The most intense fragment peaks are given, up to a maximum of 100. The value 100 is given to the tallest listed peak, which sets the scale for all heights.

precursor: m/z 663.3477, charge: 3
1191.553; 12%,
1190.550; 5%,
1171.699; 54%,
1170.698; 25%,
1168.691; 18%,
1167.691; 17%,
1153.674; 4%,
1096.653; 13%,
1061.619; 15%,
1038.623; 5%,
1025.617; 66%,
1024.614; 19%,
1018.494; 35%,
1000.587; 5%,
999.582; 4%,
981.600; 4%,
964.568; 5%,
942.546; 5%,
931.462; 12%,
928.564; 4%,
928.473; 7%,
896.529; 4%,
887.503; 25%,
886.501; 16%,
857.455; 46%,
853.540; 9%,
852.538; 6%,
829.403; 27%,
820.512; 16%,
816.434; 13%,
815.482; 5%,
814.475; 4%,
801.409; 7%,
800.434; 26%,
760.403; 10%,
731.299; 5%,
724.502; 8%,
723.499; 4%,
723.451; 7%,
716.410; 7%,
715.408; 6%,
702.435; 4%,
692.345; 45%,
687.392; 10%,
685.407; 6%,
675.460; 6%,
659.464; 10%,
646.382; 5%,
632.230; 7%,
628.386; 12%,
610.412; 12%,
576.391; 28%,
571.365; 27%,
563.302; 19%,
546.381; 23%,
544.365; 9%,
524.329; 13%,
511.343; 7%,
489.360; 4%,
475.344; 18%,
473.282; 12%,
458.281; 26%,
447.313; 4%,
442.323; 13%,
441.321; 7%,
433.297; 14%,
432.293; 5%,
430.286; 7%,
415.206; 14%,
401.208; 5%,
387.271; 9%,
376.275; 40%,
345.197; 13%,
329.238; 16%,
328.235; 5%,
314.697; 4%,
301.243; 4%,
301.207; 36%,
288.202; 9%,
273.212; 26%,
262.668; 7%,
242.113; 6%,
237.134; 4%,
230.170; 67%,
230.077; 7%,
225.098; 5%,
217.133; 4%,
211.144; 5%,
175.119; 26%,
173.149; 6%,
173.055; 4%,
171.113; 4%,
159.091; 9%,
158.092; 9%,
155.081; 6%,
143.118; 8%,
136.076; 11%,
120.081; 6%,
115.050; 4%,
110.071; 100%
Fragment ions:
imm H: 110.071
imm Y: 136.076
y1-NH3: 158.092
y1: 175.119
internal GGN(deam): 230.077
tag ion: 230.170
y4++: 262.668
y2: 288.202
b1: 345.197
y3: 387.271
a2: 430.286
b2: 458.281
y4: 524.329
b3: 571.365
b4: 628.386
b5: 685.407
y5: 687.392
b6: 800.434
y6: 816.434
b7: 857.455
y7: 931.462
y8: 1018.494
Interpretation: (tmt)-DILGGN(deam)GISDEYHVIR
Certainty: 99%
Other contenders: none
Modifications: a TMT 6/10/11-plex tag on the N-terminus and deamidation on N6
Formula: C84[13C]4H139N22[15N]O29
Bond coverage: 15 of 15
Taxon: Mus musculus
Order not shown by the fragments: none

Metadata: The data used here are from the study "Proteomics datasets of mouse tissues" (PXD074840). Material from Mus musculus was analysed. Sample conditions: strain: C57BL/6N; sex: male and female mixed in TMT set. The protease used was trypsin. Run on Orbitrap Exploris 240, fragmented with HCD.